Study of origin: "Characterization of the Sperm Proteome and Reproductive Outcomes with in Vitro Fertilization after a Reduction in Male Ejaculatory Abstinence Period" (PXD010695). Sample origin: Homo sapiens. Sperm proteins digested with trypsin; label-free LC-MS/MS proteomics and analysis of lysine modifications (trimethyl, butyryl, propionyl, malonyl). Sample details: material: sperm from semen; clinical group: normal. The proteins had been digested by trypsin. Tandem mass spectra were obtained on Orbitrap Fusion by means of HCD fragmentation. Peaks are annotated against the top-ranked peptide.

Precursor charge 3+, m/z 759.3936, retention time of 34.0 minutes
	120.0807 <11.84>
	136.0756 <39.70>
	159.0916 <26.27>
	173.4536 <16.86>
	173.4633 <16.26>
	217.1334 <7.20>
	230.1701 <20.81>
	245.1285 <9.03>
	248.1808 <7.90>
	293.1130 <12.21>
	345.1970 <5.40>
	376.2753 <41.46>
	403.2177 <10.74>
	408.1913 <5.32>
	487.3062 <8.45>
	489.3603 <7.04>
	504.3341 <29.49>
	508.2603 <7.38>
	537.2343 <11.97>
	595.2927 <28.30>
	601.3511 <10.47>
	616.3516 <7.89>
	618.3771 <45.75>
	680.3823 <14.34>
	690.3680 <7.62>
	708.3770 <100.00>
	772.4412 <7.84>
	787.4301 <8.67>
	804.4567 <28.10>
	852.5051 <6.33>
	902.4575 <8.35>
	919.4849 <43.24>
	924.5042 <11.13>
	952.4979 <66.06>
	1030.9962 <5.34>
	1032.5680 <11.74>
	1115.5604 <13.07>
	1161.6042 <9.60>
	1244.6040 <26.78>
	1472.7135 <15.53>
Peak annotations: 376.2753 = y1; 504.3341 = y2; 618.3771 = y3; 804.4567 = y4; 919.4849 = y5; 1032.5680 = y6; 1161.6042 = y7; 345.1970 = b1; 508.2603 = b2; 595.2927 = b3; 708.3770 = b4; 952.4979 = b6; 1115.5604 = b7; 1244.6040 = b8; 1472.7135 = b10; 487.3062 = y2-NH3; 601.3511 = y3-NH3; 902.4575 = y5-NH3; 690.3680 = b4-H2O; 680.3823 = a4; 924.5042 = a6; 217.1334 = internal PF-CO; 245.1285 = internal PF; 293.1130 = internal YE; 408.1913 = internal PFY; 537.2343 = internal PFYE; 120.0807 = Imm-F; 136.0756 = Imm-Y; 159.0916 = Imm-W; 230.1701 = tag ion
Ranked matches:
#1 [TMT6plex]-DYSLPFYEIDWNQK[TMT6plex] | 0.99
Bond coverage: 12 of 13 | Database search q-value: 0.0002 | Species: Homo sapiens